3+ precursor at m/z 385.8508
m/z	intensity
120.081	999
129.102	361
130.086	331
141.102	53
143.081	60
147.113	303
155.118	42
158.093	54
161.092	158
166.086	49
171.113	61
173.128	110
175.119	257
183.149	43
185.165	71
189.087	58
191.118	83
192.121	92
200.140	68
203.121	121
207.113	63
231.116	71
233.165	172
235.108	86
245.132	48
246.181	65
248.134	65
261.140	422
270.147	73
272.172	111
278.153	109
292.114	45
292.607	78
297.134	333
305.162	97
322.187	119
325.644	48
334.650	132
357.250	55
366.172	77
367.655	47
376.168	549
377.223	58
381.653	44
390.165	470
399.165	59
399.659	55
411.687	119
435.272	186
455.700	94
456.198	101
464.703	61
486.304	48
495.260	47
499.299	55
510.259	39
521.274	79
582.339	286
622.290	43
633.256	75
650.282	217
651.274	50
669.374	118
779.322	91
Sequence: NLLVDGEMVK with a calcium ion in place of two protons (+37.947 Da); the site is not settled [good, 90%]
Protein: Mucin-2 (Fcgbpl1, E9PVG8) | Species: Mus musculus | Precursor neutral mass: 1154.531 Da
What each peak is: 129.102 y1-H2O; 130.086 y1-NH3; 147.113 y1; 200.140 a2; 246.181 y2; 377.223 y3; 399.165 y7-H2O^2; 399.659 y7-NH3^2; 455.700 y8-H2O^2; 456.198 y8-NH3^2; 622.290 a6; 633.256 b6-NH3; 650.282 b6; 779.322 b7

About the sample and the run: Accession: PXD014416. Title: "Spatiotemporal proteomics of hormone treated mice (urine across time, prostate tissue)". Organism of origin: Mus musculus. Conditions of this sample: material: prostate; treatment: untreated; time: 8 weeks. Proteolysis: trypsin. Spectra were acquired by HCD fragmentation; the instrument was Q Exactive.